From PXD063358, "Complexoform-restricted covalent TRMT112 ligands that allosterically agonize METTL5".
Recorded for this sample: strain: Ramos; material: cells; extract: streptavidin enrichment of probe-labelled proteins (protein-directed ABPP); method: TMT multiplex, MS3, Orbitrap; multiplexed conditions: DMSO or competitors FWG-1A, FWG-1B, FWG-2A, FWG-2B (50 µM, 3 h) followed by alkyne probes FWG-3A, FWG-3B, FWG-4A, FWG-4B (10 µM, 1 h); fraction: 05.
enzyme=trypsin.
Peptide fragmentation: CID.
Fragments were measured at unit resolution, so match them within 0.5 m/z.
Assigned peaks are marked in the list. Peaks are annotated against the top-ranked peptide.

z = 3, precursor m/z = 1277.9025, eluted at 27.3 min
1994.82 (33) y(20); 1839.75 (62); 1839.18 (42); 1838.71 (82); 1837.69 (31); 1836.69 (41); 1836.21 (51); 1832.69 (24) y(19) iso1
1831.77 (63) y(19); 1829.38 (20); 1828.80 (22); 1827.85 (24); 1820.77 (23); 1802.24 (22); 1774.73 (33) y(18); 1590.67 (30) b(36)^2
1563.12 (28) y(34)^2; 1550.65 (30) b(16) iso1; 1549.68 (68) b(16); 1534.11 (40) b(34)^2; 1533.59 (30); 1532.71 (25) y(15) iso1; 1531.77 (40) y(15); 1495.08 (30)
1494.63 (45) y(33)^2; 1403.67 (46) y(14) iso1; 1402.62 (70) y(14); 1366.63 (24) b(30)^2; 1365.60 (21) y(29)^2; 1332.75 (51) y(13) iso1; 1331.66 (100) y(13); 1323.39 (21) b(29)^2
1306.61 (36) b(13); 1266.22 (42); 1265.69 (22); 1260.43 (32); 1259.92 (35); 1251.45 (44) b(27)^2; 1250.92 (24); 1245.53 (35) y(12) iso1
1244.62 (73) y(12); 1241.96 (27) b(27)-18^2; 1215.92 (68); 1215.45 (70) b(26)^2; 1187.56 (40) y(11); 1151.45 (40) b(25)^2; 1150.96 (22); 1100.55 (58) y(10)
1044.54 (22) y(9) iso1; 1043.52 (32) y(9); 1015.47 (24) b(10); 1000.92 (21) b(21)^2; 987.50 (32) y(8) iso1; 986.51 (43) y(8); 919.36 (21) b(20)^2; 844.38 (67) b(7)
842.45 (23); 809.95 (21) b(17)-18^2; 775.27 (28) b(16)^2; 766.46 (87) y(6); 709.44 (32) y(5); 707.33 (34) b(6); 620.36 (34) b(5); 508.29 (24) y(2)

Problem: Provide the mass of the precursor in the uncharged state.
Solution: M = (m/z − 1.00728) × 3 = 3830.686 Da.

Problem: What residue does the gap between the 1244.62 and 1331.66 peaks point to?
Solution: Gap of 87.04 observed, consistent with residue mass 87.03 for serine (S).

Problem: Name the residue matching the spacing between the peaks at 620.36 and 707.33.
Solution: The observed gap, 86.97, agrees with the residue mass of serine (S), 87.03.

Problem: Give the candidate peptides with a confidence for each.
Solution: [TMTpro]-GGSGGSHGGGSGFGGESGGSYGGGEEASGSGGGYGGGSGK[TMTpro]
ID confidence: very high

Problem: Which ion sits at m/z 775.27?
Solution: The peak at m/z 775.27 belongs to b(16)^2, i.e. the first 16 residues (GGSGGSHGGGSGFGGE), charge 2+.

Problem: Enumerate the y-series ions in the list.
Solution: y2, y5, y6, y8, y9, y10, y11, y12, y13, y14, y15, y18, y19, y20, y29, y33 and y34.

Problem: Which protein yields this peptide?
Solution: Keratin, type I cytoskeletal 9 (KRT9, P35527), residues 580 to 619.

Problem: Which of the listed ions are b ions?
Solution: b5, b6, b7, b10, b13, b16, b20, b21, b25, b26, b27, b29, b30, b34 and b36.